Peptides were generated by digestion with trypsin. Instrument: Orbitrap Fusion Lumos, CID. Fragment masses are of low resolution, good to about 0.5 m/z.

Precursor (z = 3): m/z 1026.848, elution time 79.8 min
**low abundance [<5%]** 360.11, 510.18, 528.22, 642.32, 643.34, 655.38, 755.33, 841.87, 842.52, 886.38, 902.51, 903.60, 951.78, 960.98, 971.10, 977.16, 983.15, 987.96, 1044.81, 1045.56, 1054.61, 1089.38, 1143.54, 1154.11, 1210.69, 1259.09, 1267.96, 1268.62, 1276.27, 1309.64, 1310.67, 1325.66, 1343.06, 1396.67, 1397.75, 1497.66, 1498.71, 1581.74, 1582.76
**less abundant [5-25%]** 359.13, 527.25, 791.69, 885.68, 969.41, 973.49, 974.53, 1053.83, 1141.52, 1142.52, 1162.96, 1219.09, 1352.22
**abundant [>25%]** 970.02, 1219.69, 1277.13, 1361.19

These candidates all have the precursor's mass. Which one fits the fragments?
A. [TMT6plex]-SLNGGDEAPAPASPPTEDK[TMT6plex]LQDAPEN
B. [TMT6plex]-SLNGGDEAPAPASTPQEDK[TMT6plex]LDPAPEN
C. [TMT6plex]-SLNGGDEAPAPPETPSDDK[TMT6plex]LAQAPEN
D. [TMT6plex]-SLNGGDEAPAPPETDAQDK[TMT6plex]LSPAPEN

[TMT6plex]-SLNGGDEAPAPASTPQEDK[TMT6plex]LDPAPEN, option B. Matched b and y fragment ions: 17 for A, 24 for B, 11 for C and 13 for D.

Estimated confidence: high, 99%
Matched peaks:
| m/z | ion |
|---|---|
| 359.13 | y3 |
| 360.11 | y3 M+1 |
| 527.25 | y5 |
| 528.22 | y5 M+1 |
| 642.32 | y6 |
| 643.34 | y6 M+1 |
| 791.69 | y12++ |
| 885.68 | y14++ |
| 902.51 | b7 |
| 969.41 | y16++ |
| 973.49 | b8 |
| 974.53 | b8 M+1 |
| 1053.83 | y18++ |
| 1089.38 | y19++ |
| 1141.52 | b10 |
| 1142.52 | b10 M+1 |
| 1219.09 | b20++ |
| 1277.13 | b21++ |
| 1309.64 | b12 |
| 1310.67 | b12 M+1 |
| 1361.19 | b23++ |
| 1396.67 | b13 |
| 1397.75 | b13 M+1 |
| 1497.66 | b14 |
| 1498.71 | b14 M+1 |
| 1581.74 | y12 |
| 1582.76 | y12 M+1 |